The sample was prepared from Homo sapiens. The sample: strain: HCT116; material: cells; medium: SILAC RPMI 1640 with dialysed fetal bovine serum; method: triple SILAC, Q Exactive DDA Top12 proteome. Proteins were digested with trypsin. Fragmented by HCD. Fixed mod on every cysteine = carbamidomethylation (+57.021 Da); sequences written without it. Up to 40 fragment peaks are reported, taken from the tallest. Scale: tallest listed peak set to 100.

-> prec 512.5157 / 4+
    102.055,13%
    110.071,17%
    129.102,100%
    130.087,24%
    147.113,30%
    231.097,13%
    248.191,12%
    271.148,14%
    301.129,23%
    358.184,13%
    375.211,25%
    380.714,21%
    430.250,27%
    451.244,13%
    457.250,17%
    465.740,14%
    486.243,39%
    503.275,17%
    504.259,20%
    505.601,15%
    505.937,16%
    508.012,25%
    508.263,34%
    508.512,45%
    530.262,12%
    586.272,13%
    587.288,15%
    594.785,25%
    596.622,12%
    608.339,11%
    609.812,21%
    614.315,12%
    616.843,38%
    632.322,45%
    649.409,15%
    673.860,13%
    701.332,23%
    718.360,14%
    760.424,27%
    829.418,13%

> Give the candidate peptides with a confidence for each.
RNSQTNKTEEVKEENLK
Match confidence: secure

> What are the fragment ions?
Imm-E = 102.055 | y1-H2O = 129.102 | y1-NH3 = 130.087 | y1 = 147.113 | int. TE = 231.097 | b2 = 271.148 | b3 = 358.184 | y6^2+ = 380.714 | y7^2+ = 430.250 | b8^2+ = 465.740 | b4 = 486.243 | y4 = 503.275 | p-H2O^4+ = 508.012 | p-NH3^4+ = 508.263 | p-NH3^4+ iso1 = 508.512 | b9^2+ = 530.262 | b10-NH3^2+ = 586.272 | b5 = 587.288 | b10^2+ = 594.785 | b15^3+ = 596.622 | y10^2+ = 609.812 | y5-H2O = 614.315 | y5 = 632.322 | y11^2+ = 673.860 | b6 = 701.332 | y6 = 760.424 | b7 = 829.418

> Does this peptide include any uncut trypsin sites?
Missed cleavage count: 3; located after R1, K7 and K12.